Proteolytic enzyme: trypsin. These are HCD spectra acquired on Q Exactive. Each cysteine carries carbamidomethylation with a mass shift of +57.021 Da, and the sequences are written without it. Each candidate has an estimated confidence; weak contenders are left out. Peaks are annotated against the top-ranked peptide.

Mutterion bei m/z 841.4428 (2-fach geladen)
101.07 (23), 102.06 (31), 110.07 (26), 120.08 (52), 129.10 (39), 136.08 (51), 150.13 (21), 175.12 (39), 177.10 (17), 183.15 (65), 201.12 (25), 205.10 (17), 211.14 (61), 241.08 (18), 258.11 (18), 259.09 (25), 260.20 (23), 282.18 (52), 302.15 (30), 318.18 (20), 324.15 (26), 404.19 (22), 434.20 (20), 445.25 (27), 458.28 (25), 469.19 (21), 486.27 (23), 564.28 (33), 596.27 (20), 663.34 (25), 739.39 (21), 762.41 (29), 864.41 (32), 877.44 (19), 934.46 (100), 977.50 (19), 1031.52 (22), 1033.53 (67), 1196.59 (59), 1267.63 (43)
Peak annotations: 175.12 (y_1 +R), 564.28 (y_6), 663.34 (y_7 +V), 762.41 (y_8 +V), 877.44 (y_9 +D), 934.46 (y_10 +G), 1033.53 (y_11 +V), 1196.59 (y_12 +Y), 1267.63 (y_13 +A), 739.39 (y_15++ +PI), 205.10 (b_2 +GF), 302.15 (b_3 +P), 486.27 (b_5 +IA), 177.10 (a_2), 458.28 (a_5), 183.15 (int PI-CO), 211.14 (int PI), 282.18 (int PIA), 445.25 (int PIAY), 120.08 (immonium F), 136.08 (immonium Y)
Plausible peptides:
  GFPIAYVGDVVGTGSSR (90%)
Modifications: none | Theoretical neutral mass: 1680.8471 Da | Mass error: +14.2 ppm | Explained intensity: 65% | Specificity: one end was not made by the enzyme